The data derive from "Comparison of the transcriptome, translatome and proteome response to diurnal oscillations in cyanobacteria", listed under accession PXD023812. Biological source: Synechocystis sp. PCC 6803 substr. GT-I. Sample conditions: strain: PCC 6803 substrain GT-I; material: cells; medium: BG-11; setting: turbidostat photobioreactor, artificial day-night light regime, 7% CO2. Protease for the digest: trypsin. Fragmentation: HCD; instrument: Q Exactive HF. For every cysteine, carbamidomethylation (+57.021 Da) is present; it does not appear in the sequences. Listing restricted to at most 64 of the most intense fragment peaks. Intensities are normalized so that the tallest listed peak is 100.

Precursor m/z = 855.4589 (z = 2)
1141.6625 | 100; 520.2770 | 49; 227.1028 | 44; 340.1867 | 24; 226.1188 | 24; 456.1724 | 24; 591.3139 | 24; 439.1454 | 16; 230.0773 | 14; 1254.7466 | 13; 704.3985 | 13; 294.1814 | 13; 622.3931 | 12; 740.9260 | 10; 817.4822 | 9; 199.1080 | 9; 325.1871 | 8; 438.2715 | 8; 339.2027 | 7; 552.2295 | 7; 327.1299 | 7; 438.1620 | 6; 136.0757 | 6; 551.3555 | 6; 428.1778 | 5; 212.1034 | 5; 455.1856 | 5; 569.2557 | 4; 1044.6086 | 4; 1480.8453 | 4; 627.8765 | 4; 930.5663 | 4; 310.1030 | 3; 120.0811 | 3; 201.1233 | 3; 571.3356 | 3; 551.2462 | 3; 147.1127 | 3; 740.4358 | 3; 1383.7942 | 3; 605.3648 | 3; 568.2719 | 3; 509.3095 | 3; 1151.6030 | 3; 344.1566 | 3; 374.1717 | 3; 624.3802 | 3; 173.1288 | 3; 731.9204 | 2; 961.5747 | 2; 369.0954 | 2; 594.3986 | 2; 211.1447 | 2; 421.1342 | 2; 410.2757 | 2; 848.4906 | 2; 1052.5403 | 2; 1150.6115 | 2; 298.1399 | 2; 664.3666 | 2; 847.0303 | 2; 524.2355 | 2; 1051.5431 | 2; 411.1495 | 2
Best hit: DNPQ[Deamidated]LPNLLLAPEFK
Reliability: 0.99
Not ruled out: none
PTMs: deamidation on Q4 | Theoretical neutral mass: 1708.9036 Da | Cleavages seen: 12 of 14 | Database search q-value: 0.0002 | Source protein: 6-phosphogluconate dehydrogenase, decarboxylating (gnd, P52208) | Taxon: Synechocystis sp. | Precursor neutral mass: 1708.903 Da | Order not fixed by the main ion series: D1-N2, P12-E13
Fragment annotation:
1141.6625 | 100 y10; 520.2770 | 49 y4; 227.1028 | 44 internal PQ[Deamidated]; 340.1867 | 24 internal PQ[Deamidated]L; 226.1188 | 24 unknown; 456.1724 | 24 b4; 591.3139 | 24 y5; 439.1454 | 16 b4-17; 230.0773 | 14 b2; 1254.7466 | 13 y11; 704.3985 | 13 y6; 294.1814 | 13 y2; 622.3931 | 12 internal PNLLLA; 740.9260 | 10 y13^2; 817.4822 | 9 y7; 199.1080 | 9 internal PQ[Deamidated]-28; 325.1871 | 8 internal LPN; 438.2715 | 8 internal LPNL; 339.2027 | 7 unknown; 552.2295 | 7 b5-17; 327.1299 | 7 b3; 438.1620 | 6 b4-18; 136.0757 | 6 unknown; 551.3555 | 6 internal PNLLL; 428.1778 | 5 a4; 212.1034 | 5 internal NP; 455.1856 | 5 unknown; 569.2557 | 4 b5; 1044.6086 | 4 y9; 1480.8453 | 4 y13; 627.8765 | 4 y11^2; 930.5663 | 4 y8; 310.1030 | 3 b3-17; 120.0811 | 3 F immonium; 201.1233 | 3 unknown; 571.3356 | 3 y10^2; 551.2462 | 3 b5-18; 147.1127 | 3 y1; 740.4358 | 3 unknown; 1383.7942 | 3 y12; 605.3648 | 3 unknown; 568.2719 | 3 unknown; 509.3095 | 3 unknown; 1151.6030 | 3 unknown; 344.1566 | 3 unknown; 374.1717 | 3 internal PEF; 624.3802 | 3 unknown; 173.1288 | 3 unknown; 731.9204 | 2 y13-18^2; 961.5747 | 2 unknown; 369.0954 | 2 unknown; 594.3986 | 2 unknown; 211.1447 | 2 internal LP; 421.1342 | 2 unknown; 410.2757 | 2 unknown; 848.4906 | 2 unknown; 1052.5403 | 2 unknown; 1150.6115 | 2 unknown; 298.1399 | 2 internal APE; 664.3666 | 2 internal PQ[Deamidated]LPNL; 847.0303 | 2 unknown; 524.2355 | 2 unknown; 1051.5431 | 2 unknown; 411.1495 | 2 unknown